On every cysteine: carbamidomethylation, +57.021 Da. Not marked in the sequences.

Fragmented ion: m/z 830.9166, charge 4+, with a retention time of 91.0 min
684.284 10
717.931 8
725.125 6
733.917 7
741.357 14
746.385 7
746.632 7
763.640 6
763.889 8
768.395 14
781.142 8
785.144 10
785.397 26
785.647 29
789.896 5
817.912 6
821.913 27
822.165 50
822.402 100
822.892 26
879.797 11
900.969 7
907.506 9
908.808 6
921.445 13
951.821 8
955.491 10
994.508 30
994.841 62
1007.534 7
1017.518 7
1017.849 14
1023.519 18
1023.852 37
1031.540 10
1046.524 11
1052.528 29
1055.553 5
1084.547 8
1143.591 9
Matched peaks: 684.284 y7, 879.797 b24³⁺, 908.808 b25³⁺, 951.821 b26³⁺, 955.491 b8, 994.508 b28³⁺, 994.841 b28³⁺ 13C, 1017.518 y20-NH3²⁺, 1023.519 b29³⁺, 1023.852 b29³⁺ 13C, 1052.528 b30³⁺
Candidate sequences:
* LLEEEQRGGEEEIVAKAADIQKSISEGASSF (60%)
Observed mass: 3319.637 Da

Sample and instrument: Source organism: Chlamydomonas reinhardtii. Recorded for this sample: run type: fraction series; strain: UTEX 90; material: whole-cell native extract; treatment: DSSO crosslinking (0.5 mM, 1 hour); extract: size exclusion chromatography fraction of native extract; fraction: SEC fraction 6. The peptides come from proteins digested with chymotrypsin. The instrument was Orbitrap Fusion Lumos, and the fragmentation method was CID.